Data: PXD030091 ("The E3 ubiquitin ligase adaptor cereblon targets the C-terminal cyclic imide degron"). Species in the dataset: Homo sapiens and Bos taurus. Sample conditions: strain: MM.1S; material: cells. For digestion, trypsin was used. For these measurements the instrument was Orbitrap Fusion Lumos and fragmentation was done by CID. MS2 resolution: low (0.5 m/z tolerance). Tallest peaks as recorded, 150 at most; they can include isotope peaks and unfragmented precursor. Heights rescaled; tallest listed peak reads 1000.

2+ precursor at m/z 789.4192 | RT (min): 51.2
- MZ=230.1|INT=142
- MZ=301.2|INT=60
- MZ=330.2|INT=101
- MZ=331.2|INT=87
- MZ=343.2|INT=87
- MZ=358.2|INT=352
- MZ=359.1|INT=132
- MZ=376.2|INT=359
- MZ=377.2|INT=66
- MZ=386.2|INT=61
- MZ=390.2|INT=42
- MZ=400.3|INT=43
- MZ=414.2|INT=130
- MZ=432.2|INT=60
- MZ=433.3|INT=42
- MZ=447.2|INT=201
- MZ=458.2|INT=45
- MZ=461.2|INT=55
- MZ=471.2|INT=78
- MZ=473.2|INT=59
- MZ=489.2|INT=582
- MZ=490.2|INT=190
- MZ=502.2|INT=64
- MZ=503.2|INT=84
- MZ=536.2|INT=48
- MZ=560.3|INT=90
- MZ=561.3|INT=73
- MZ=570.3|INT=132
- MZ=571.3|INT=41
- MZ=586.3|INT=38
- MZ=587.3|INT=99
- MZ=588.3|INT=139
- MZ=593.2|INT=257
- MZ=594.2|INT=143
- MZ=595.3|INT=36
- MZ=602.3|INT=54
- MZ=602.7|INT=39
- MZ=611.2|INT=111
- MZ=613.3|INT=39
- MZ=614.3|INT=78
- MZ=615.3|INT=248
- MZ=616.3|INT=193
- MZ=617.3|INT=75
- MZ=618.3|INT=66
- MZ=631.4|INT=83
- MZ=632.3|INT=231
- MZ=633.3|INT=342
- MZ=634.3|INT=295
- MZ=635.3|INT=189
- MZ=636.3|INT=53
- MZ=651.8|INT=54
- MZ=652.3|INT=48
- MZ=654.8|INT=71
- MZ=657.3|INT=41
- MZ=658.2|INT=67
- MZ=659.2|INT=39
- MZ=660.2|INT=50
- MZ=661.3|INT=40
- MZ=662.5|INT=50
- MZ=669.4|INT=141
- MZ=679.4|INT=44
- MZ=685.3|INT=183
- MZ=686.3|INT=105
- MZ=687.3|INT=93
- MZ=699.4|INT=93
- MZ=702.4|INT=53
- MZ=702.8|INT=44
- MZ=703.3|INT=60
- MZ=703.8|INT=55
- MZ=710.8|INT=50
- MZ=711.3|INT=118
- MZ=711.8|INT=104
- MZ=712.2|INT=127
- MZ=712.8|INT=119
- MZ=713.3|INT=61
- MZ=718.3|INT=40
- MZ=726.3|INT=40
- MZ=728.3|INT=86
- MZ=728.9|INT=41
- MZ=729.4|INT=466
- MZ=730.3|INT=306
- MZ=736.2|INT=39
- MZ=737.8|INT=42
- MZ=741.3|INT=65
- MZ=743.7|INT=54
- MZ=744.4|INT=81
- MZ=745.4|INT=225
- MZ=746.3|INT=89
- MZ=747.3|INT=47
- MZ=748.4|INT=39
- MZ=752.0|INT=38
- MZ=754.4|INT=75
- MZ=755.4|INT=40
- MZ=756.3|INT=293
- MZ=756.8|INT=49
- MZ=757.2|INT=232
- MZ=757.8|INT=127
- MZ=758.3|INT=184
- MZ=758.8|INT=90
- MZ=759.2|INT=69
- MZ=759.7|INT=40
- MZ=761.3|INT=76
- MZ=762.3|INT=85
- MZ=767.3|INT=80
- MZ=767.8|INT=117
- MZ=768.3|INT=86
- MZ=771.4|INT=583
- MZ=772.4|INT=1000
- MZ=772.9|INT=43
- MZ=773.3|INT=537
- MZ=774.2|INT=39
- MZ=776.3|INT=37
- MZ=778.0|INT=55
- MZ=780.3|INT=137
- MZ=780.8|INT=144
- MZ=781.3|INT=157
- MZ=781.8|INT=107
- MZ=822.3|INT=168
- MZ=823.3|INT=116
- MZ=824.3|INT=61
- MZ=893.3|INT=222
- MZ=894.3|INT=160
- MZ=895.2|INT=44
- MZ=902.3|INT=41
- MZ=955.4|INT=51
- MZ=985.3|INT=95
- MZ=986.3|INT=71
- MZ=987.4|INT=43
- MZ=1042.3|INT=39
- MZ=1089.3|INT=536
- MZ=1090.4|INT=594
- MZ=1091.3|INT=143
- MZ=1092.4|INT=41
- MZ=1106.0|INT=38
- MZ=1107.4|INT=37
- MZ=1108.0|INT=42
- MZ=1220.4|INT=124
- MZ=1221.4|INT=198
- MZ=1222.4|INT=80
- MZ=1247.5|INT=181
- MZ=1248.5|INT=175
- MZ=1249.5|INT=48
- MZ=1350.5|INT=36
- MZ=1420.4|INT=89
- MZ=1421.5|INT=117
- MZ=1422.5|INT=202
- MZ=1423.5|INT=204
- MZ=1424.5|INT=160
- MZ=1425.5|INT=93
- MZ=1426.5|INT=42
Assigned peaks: y1 +K(+229.16) 376.2, y2 +C(+57.02) 536.2, y3 +G 593.2, y4 +Y 756.3, y5 +H 893.3, y5++ 447.2, y7 +PV 1089.3, b1 +(+229.16)-Q 358.2, b2 +M 489.2, b3 +P 586.3, b4 +V 685.3, b5 +H 822.3, b6 +Y 985.3, b2-H2O 471.2, a1 330.2, a2 461.2, a4 657.3, precursor-H2O++ 780.3, y1 iso1 377.2, b2 iso1 490.2, b4 iso1 686.3, y5 iso1 894.3, b6 iso1 986.3
Assignment: (+229.16)-QMPVHYGC(+57.02)K(+229.16)
Certainty: 98%
Competing matches: nothing close
Elemental formula: C64[13C]8H114N16[15N]2O17S2
Calculated mass: 1576.8260 Da
Precursor mass error: -1.4 ppm
Backbone bonds with an ion: 8 of 8
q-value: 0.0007
Protein's organism: Homo sapiens